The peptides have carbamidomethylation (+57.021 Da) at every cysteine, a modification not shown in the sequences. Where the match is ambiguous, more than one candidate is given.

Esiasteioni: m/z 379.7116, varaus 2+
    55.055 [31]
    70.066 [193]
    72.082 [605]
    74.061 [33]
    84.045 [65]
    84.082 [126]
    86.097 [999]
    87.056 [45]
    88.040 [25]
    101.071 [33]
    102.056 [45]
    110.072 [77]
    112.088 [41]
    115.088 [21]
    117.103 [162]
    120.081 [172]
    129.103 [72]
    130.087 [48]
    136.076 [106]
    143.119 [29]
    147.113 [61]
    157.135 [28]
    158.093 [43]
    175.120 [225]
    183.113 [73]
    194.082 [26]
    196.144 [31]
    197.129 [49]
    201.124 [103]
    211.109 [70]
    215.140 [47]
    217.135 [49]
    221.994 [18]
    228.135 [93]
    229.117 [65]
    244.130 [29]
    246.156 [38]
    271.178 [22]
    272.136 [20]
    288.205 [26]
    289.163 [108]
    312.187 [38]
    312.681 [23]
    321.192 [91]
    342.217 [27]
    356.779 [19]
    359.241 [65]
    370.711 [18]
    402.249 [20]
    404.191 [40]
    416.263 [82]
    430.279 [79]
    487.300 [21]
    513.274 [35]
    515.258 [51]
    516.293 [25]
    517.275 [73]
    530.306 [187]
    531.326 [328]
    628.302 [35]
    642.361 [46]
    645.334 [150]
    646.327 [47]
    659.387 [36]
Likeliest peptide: LDGALNR, probability 65%; else LDNGLAR, probability 5%
Different peptides fit this precursor.
Peak assignments (best match): imm(L/I) 86.097 | imm(N) 87.056 | imm(D) 88.040 | imm(R-NH3) 112.088 | y1-NH3 158.093 | y1 175.120 | a2 201.124 | b2-H2O 211.109 | b2 229.117 | y2-NH3 272.136 | y2 289.163 | prec-H2O²⁺ 370.711 | y3 402.249 | y5 530.306 | y6-NH3 628.302 | y6 645.334

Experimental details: Organism of origin: Homo sapiens. Cleavage enzyme: trypsin. Dissociation method: HCD.